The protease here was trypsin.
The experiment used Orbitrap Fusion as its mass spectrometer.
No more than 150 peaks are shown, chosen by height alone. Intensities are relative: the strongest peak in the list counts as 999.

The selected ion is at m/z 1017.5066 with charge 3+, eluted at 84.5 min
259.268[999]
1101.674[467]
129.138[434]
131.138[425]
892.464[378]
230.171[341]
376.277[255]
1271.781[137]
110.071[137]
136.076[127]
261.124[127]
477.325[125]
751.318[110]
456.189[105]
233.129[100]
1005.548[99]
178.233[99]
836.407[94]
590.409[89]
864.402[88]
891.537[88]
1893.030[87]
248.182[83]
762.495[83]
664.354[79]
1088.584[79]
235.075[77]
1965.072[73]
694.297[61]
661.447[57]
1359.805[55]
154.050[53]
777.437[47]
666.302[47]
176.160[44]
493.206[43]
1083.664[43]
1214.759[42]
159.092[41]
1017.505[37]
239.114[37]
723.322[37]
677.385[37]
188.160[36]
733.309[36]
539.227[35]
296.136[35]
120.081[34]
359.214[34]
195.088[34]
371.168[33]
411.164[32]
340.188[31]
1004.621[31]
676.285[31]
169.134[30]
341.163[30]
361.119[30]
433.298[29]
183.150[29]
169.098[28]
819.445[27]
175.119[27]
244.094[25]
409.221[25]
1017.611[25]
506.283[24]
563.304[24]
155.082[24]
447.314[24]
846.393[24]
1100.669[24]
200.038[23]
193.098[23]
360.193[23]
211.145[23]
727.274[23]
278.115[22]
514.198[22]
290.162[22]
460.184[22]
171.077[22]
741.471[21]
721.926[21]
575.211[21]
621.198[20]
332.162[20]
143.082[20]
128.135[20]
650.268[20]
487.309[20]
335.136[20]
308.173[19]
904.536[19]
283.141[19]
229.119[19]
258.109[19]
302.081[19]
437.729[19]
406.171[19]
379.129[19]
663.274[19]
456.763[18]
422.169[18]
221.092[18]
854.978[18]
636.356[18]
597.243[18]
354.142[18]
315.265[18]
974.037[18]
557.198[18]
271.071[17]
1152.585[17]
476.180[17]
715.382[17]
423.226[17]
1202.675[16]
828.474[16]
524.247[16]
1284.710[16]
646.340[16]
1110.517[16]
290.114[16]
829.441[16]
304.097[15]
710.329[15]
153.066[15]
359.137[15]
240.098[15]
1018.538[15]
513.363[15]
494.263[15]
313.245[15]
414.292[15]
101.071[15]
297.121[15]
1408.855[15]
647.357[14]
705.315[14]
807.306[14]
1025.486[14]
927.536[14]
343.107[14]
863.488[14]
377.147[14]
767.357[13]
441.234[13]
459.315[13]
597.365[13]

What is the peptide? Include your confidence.
SM(ox)SGYNAPYVPGWDTHGLPIETALTK(tmt)
ID confidence: 99%
Also possible: -

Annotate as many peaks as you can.
y1 376.277; y2 477.325; y3 590.409; y4 661.447; y5 762.495; y6 891.537; y7 1004.621; y8 1101.674; y9 1214.759; y10 1271.781; y16 1965.072; b2 235.075; b4 379.129; b7 727.274; y2-H2O 459.315; y8-H2O 1083.664; y16-H2O++ 974.037; b2-CH4SO 171.077; b3-CH4SO 258.109; b3-H2O 304.097; b4-H2O 361.119; b7-CH4SO 663.274; b8-NH3 807.306; p+++ 1017.505; internal-NAP 283.141; internal-THG 296.136; internal-HGL 308.173; internal-APY 332.162; internal-GYN 335.136; internal-PIE 340.188; internal-PGW 341.163; internal-DTH 354.142; internal-GWD 359.137; internal-PYV 360.193; internal-GYNA 406.171; internal-THGL 409.221; internal-DTHG 411.164; internal-SGYN 422.169; internal-PIET 441.234; internal-PGWD 456.189; internal-GWDT 460.184; internal-PGWDTH 694.297; imm H 110.071; imm Y 136.076; imm W 159.092; tag ion 230.171; tag reporter 128.135; tag reporter 129.138; tag reporter 131.138

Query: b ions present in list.
b2, b4 and b7.